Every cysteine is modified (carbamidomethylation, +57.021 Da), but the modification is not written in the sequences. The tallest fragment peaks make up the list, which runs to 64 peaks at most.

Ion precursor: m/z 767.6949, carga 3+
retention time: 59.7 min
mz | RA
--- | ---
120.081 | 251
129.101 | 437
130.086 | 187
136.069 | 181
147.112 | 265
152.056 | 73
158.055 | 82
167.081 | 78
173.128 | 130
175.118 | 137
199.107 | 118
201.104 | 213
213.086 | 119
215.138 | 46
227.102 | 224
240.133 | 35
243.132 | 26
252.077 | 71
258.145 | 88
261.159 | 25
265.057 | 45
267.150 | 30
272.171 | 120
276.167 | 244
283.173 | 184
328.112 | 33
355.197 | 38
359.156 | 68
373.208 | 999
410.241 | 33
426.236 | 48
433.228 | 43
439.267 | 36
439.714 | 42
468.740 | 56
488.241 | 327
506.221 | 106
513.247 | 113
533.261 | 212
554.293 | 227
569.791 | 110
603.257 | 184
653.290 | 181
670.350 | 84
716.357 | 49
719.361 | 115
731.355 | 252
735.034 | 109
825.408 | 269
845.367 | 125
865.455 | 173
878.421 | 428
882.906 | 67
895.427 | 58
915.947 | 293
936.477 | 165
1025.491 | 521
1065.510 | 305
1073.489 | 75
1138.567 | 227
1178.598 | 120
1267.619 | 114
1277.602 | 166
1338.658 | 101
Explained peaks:
ion	m/z
y1	147.112
y3	373.208
y4	488.241
y5	603.257
y6	731.355
y7	878.421
y7++	439.714
y8	1025.491
y8++	513.247
y9	1138.567
y9++	569.791
y10	1267.619
y11	1338.658
y12++	719.361
y14++	825.408
y15++	882.906
y1-H2O	129.101
y1-NH3	130.086
y2-H2O	258.145
y3-H2O	355.197
b5-H3PO4	439.267
b6-H3PO4	554.293
b9-H3PO4++	433.228
b10-H3PO4	936.477
b10-H3PO4++	468.740
b11-H3PO4	1065.510
b11-H3PO4++	533.261
b12-H3PO4	1178.598
b17-H3PO4++	915.947
prec-H3PO4+++	735.034
int(PE-CO)	199.107
int(DP)	213.086
int(EL-CO)	215.138
int(PE)	227.102
int(EL)	243.132
int(LF)	261.159
int(DPD)	328.112
int(KDD)	359.156
int(FKDD)	506.221
imm F	120.081
Sequence: AGS(+79.97)LKDPDVAELFFKDDPEK, 0.99
Elemental formula: C100H154N23O37P
Monoisotopic mass: 2300.0614 Da
Matched intensity: 74%
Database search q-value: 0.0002
Source protein: Serine/threonine-protein kinase TAO2 (TAOK2, Q9UL54)
Neutral mass: 2300.063 Da
Order not fixed by the main ion series: A1-K5, P7-D8, P18-E19

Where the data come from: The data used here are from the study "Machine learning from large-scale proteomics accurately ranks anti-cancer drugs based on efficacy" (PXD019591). Origin (species): Homo sapiens. Experimental condition: material: cancer cell line. Protease used: trypsin. Spectra were acquired on Q Exactive Plus.